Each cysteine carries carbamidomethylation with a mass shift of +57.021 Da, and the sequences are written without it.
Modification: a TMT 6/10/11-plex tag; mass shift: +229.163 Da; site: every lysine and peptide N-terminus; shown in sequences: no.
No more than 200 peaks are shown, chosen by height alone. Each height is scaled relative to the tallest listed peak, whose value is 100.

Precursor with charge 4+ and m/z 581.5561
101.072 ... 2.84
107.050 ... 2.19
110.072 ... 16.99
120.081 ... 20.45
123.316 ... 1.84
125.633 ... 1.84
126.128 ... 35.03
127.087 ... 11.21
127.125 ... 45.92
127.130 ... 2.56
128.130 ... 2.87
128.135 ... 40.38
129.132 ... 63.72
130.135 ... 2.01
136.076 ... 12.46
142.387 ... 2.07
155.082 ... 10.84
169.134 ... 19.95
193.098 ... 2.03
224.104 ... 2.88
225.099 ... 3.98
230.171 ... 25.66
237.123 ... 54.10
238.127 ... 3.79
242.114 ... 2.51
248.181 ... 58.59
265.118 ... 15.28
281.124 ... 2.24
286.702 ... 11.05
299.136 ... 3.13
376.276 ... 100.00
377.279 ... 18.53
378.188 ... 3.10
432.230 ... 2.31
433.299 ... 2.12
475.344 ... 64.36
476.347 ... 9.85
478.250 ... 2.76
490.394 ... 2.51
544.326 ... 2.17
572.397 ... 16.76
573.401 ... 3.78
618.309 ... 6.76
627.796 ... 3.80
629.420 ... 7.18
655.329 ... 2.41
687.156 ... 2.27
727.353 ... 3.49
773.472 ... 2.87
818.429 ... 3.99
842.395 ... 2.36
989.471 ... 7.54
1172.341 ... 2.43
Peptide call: TYFSHWSDLSPGSGPVK
Match probability: 0.90
Other contenders: none
Precursor error: -4.2 ppm; Intensity explained: 72%; Bonds covered: 6 of 16; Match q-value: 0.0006; Observed mass: 2322.195 Da
Fragment annotation:
ion	m/z
imm(H)	110.07
imm(F)	120.08
tag reporter	126.13
int(PG-CO)	127.09
tag reporter	127.13
tag reporter	127.13
tag reporter	128.13
tag reporter	128.14
tag reporter	129.13
tag reporter	130.14
imm(Y)	136.08
int(PG)	155.08
int(SPG-H2O)	224.10
int(SH)	225.10
intact tag	230.17
int(SPG)	242.11
y3++	286.70
int(PGSG)	299.14
y1+	376.28
y1+ iso1	377.28
y2+	475.34
y2+ iso1	476.35
y3+	572.40
y3+ iso1	573.40
y4+	629.42
b10++	727.35
y6+	773.47

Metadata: In terms of species, the sample is from Danio rerio. Recorded for this sample: material: liver; time: 21 days exposure. The enzyme used for digestion was trypsin. MS/MS acquired on Q Exactive.